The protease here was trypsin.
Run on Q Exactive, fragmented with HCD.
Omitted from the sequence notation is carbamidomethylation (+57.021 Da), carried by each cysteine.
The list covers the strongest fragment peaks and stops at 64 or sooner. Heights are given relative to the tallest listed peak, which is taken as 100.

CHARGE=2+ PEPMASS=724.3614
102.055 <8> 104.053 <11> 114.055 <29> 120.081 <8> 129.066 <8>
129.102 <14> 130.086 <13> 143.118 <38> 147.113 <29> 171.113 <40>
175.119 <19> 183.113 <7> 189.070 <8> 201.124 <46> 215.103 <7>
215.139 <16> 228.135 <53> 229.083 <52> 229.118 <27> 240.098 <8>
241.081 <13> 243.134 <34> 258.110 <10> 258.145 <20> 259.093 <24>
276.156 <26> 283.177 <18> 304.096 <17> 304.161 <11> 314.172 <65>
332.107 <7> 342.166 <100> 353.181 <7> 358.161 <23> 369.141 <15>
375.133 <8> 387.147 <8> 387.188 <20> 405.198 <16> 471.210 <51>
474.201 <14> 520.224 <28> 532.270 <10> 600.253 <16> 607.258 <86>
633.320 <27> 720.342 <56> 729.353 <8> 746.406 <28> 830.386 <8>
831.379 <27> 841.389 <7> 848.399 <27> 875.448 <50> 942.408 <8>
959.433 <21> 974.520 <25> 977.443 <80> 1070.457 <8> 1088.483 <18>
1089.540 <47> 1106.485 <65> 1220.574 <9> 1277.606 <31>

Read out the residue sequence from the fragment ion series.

Given a precursor m/z of 724.3614 and a charge of 2+, the neutral mass equals 1446.708 Da.

y fragments, read from the C-terminus, starting with one water and one proton (19.018):
y1 175.119: +156.101 = R
y2 304.161: +129.042 = E
y4 532.270: +228.109 = maybe D + L/I, or E + V, or M + P; order not shown
y5 633.320: +101.050 = T
y6 746.406: +113.086 = L/I
y7 875.448: +129.042 = E
y8 974.520: +99.072 = V
y9 1089.540: +115.020 = D
y10 1220.574: +131.034 = M
y11 1277.606: +57.032 = G
How far from the last y ion to MH+? 170.11 = maybe A + V, or G + L/I; order not shown

b series, read from the N-terminus, beginning at a proton (1.007):
b2 171.113: +170.106 = maybe A + V, or G + L/I; order not shown
b3 228.135: +57.022 = G
b5 474.201: +246.066 = maybe D + M; order not shown

Together the steps give <gap 170.106>GMDVELT<gap 228.109>ER, with each open stretch written as its mass. I and L are not distinguished.

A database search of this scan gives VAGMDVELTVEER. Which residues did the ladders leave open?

170.106 Da is VA, whose residues add up to 170.106.
228.109 Da is VE, whose residues add up to 228.111.
Total: 1446.702 Da calculated, 1446.708 Da from the precursor.

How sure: 99%
Explained peaks: b3+ (228.135), y7+ (875.448), y9+ (1089.540), b2+ (171.113), a2+ (143.118), y11+ (1277.606), y6+ (746.406), y5+ (633.320), y8+ (974.520), int(VEE) (358.161), y1+ (175.119), int(GMD) (304.096), b5+ (474.201), y2+ (304.161), imm M (104.053), y4+ (532.270), y10+ (1220.574), int(AGMD) (375.133), imm E (102.055)